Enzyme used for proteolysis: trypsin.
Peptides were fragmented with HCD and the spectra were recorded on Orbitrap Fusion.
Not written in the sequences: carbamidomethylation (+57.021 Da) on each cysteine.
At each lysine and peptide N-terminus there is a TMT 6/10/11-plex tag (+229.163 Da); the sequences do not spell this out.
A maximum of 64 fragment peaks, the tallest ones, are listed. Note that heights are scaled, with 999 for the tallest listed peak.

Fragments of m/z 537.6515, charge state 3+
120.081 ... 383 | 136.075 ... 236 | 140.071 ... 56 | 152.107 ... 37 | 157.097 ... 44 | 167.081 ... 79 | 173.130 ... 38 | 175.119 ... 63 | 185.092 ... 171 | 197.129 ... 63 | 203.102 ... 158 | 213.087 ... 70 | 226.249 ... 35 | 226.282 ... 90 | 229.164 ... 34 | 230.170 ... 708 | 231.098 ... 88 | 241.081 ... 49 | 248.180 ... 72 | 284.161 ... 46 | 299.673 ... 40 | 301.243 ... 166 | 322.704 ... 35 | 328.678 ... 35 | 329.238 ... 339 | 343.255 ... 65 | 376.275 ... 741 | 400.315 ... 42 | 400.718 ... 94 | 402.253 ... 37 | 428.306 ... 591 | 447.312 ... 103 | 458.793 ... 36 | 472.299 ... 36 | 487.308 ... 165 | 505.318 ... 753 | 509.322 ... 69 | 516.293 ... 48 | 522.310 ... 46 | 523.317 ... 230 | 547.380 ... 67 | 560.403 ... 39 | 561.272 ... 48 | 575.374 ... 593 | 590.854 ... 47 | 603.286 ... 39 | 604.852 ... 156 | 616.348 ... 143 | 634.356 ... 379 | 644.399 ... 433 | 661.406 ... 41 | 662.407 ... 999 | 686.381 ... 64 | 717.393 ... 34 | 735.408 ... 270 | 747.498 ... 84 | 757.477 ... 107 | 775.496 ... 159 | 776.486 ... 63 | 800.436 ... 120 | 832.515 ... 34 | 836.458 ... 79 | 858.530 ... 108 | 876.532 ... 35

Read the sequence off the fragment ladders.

Precursor neutral mass is 1609.933 Da (m/z 537.6515, charge state 3+).

y ions in order from the C-terminus, measured from water plus a proton (19.018):
y1 376.275: +357.257 = K(+229.16)
y2 505.318: +129.043 = E
y3 634.356: +129.038 = E
y4 735.408: +101.052 = T
y5 836.458: +101.050 = T
Remaining mass between the last y ion and MH+: 774.48 = a stretch that the mass alone does not identify

b ions in order from the N-terminus, measured from a proton (1.007):
b1 329.238: +328.231 = V with the terminal +229.16
b2 428.306: +99.068 = V
b3 575.374: +147.068 = F
b4 662.407: +87.033 = S
b5 775.496: +113.089 = L/I
b6 876.532: +101.036 = T

Peptide matched to the spectrum: VVFSLTTEEK, computed mass 1609.933 Da. Caveat: nothing in these steps tells L from I.

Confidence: 0.99
Fragment assignments:
Imm-F: 120.081
internal TT-18: 185.092
internal TT: 203.102
internal TE-18: 213.087
intact tag: 230.170
internal TE: 231.098
a1: 301.243
b1: 329.238
y1: 376.275
a2: 400.315
b2: 428.306
y2-18: 487.308
y2: 505.318
a3: 547.380
b3: 575.374
y3-18: 616.348
y3: 634.356
b4-18: 644.399
b4: 662.407
y4-18: 717.393
y4: 735.408
a5: 747.498
b5-18: 757.477
b5: 775.496
y5: 836.458
b6-18: 858.530
b6: 876.532